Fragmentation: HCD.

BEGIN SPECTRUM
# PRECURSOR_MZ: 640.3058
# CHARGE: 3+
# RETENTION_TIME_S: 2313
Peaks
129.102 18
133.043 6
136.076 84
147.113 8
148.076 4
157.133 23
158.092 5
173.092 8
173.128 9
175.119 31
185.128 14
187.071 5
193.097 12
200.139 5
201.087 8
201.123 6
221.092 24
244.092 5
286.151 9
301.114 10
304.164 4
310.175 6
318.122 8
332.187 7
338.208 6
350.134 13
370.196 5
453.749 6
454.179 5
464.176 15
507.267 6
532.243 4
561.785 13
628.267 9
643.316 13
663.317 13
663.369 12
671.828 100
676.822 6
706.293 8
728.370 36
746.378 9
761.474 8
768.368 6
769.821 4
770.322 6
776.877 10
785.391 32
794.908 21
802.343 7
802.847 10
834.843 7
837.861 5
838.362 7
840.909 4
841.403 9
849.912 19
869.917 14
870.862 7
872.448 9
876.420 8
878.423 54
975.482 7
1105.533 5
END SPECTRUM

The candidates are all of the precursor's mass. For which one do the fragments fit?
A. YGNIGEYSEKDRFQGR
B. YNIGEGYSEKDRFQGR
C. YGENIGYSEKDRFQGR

Candidate C. b and y ions matched to peaks: 10 for A, 9 for B and 15 for C.

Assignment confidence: 99%
Interpreted peaks: 136.076 is Imm-Y | 158.092 is y1-NH3 | 175.119 is y1 | 187.071 is GE internal | 193.097 is a2 | 221.092 is b2 | 244.092 is EN internal | 301.114 is GEN internal | 332.187 is y5^2+ | 350.134 is b3 | 453.749 is y7^2+ | 464.176 is b4 | 507.267 is y4 | 561.785 is y9^2+ | 643.316 is y10^2+ | 663.317 is y11-NH3^2+ | 663.369 is y5 | 671.828 is y11^2+ | 728.370 is y12^2+ | 776.877 is y13-NH3^2+ | 785.391 is y13^2+ | 840.909 is y14-H2O^2+ | 841.403 is y14-NH3^2+ | 849.912 is y14^2+ | 869.917 is y15-NH3^2+ | 878.423 is y15^2+ | 1105.533 is y9-NH3